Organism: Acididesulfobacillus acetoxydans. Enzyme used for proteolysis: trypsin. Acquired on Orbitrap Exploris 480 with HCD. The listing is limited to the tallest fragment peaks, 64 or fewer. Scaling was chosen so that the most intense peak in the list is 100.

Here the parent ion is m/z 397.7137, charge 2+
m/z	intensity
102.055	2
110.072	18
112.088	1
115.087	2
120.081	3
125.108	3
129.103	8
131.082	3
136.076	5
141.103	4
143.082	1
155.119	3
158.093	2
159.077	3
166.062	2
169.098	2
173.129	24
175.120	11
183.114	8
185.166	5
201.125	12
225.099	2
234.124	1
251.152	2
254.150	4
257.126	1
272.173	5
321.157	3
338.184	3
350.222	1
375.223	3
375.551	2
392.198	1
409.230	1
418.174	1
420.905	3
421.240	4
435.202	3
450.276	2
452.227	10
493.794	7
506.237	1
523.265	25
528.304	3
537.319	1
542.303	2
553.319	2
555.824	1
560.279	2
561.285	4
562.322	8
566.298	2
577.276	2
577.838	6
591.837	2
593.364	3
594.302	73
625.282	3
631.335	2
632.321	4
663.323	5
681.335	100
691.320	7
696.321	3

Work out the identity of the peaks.
175.12 [y1+], 338.18 [y2+], 452.23 [y3+], 523.27 [y4+], 594.30 [y5+], 681.34 [y6+], 201.13 [b2+], 158.09 [y1-NH3+], 321.16 [y2-NH3+], 435.20 [y3-NH3+], 506.24 [y4-NH3+], 577.28 [y5-NH3+], 663.32 [y6-H2O+], 183.11 [b2-H2O+], 254.15 [b3-H2O+], 173.13 [a2+], 115.09 [int. AA-CO], 131.08 [int. SA-CO], 143.08 [int. AA], 159.08 [int. SA], 257.13 [int. AAN], 112.09 [R-NH3 immonium], 136.08 [Y immonium]

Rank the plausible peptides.
1) LSAANYR [confident]

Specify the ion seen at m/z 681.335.
The ion y6+ gives the peak at m/z 681.335; it corresponds to the last 6 residues (SAANYR), charge 1+.

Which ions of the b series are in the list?
b2.

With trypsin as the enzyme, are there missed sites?
Zero missed sites.

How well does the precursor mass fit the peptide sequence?
The calculated m/z equals 397.7114; accordingly, the error equals +5.8 ppm.